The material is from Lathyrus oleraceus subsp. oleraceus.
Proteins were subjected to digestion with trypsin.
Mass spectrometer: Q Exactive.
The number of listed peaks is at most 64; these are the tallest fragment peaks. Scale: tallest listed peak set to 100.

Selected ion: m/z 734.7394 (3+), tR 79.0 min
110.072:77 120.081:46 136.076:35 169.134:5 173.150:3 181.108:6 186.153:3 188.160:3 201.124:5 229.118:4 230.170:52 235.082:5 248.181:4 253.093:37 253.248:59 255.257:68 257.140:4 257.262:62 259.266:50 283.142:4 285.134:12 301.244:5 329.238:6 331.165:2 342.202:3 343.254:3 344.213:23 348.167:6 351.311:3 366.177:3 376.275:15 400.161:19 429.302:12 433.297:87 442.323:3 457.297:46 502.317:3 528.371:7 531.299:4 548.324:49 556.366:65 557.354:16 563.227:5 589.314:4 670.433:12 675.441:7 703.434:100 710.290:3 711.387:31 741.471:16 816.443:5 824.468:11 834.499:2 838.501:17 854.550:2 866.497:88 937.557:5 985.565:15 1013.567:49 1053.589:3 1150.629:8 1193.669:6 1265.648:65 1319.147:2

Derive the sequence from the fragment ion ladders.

With a charge of 3+, the precursor at m/z 734.7394 amounts to 2201.196 Da as a neutral molecule.

y ladder from the C-terminus, baseline water + proton = 19.018:
y1 376.275: +357.257 = K(+229.16)
y2 433.297: +57.022 = G
y3 548.324: +115.027 = tentatively D
y4 711.387: +163.063 = Y
y5 824.468: +113.081 = L/I
y6 937.557: +113.089 = L/I
Subtract the last y ion from the whole peptide (MH+): 1264.65 = a gap, not read here

b ladder from the N-terminus, baseline proton = 1.007:
b1 344.213: +343.206 = N with the terminal +229.16
b2 457.297: +113.084 = L/I
b3 556.366: +99.069 = V
b4 703.434: +147.068 = F
b5 866.497: +163.063 = Y
b6 1013.567: +147.070 = F
b7 1150.629: +137.062 = H
b8 1265.648: +115.019 = D

So far the sequence reads [+229.1629]-NLVFYFHDLLY[115.027 Da]GK[+229.1629], with masses in place of the unread parts. Any L could be I.

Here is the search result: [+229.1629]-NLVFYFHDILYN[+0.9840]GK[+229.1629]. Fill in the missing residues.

115.027 Da is N[+0.9840], whose residues add up to 115.027.
Total: 2201.193 Da calculated, 2201.196 Da from the precursor.

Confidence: high
Ion assignments:
  376.275 y1
  433.297 y2
  548.324 y3
  711.387 y4
  824.468 y5
  937.557 y6
  344.213 b1
  457.297 b2
  556.366 b3
  703.434 b4
  866.497 b5
  1013.567 b6
  1150.629 b7
  1265.648 b8
  531.299 y3-NH3
  429.302 a2
  528.371 a3
  675.441 a4
  838.501 a5
  985.565 a6
  201.124 internal DI-CO
  229.118 internal DI
  253.093 internal HD
  257.140 internal FH-CO
  285.134 internal FH
  342.202 internal DIL
  366.177 internal HDI
  400.161 internal FHD
  563.227 internal YFHD
  110.072 H immonium
  120.081 F immonium
  136.076 Y immonium
  230.170 intact tag